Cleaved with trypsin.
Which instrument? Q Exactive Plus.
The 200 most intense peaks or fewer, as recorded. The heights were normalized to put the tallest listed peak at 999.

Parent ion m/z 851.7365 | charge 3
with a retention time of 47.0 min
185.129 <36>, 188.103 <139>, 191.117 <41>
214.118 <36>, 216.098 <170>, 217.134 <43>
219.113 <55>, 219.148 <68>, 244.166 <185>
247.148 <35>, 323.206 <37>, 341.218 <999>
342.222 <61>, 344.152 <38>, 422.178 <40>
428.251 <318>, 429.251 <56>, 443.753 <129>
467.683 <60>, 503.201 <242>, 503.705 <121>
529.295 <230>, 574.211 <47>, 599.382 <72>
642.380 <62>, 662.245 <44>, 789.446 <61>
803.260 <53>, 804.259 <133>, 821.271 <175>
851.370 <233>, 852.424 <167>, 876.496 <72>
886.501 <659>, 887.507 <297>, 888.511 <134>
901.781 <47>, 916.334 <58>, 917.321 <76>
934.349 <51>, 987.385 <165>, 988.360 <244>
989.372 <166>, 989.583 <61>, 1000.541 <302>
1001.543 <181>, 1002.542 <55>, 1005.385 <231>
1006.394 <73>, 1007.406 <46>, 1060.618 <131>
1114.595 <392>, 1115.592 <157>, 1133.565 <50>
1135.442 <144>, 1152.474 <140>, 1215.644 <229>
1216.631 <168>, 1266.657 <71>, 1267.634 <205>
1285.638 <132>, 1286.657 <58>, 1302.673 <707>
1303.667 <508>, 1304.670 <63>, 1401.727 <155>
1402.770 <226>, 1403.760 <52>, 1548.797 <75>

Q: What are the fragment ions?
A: 185.129 is IA internal | 188.103 is a2 | 191.117 is AF-CO internal | 216.098 is b2 | 219.113 is AF internal | 244.166 is y2 | 323.206 is y3-H2O | 341.218 is y3 | 342.222 is y3 13C | 344.152 is b3 | 428.251 is y4 | 429.251 is y4 13C | 443.753 is y8 2+ | 529.295 is y5 | 574.211 is b5 | 642.380 is y6 | 789.446 is y7 | 803.260 is b7-H2O | 804.259 is b7-NH3 | 821.271 is b7 | 886.501 is y8 | 887.507 is y8 13C | 888.511 is y8 13C2 | 916.334 is b8-H2O | 917.321 is b8-NH3 | 934.349 is b8 | 987.385 is b9-H2O | 988.360 is b9-NH3 | 989.372 is b9-NH3 13C | 1000.541 is y9 | 1001.543 is y9 13C | 1002.542 is y9 13C2 | 1005.385 is b9 | 1006.394 is b9 13C | 1007.406 is b9 13C2 | 1114.595 is y10 | 1115.592 is y10 13C | 1135.442 is b10-NH3 | 1152.474 is b10 | 1215.644 is y11 | 1285.638 is y12-NH3 | 1302.673 is y12 | 1303.667 is y12 13C | 1304.670 is y12 13C2 | 1401.727 is y13 | 1548.797 is y14

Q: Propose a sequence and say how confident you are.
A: NTQDDSC[Carbamidomethyl]IAFVSTNNPFLTSPPK
How sure: confident, 99%
Also possible: n/a

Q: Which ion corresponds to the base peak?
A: The signal at m/z 341.218 corresponds to y3, namely the last 3 residues (PPK), charge 1+.

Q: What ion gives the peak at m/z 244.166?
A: Peak m/z 244.166 -> y2: the last 2 residues (PK), charge 1+.

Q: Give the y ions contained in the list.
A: y2, y3, y4, y5, y6, y7, y8, y9, y10, y11, y12, y13 and y14.

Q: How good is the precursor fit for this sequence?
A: Calculated m/z 851.7357 implies an error of +0.9 ppm.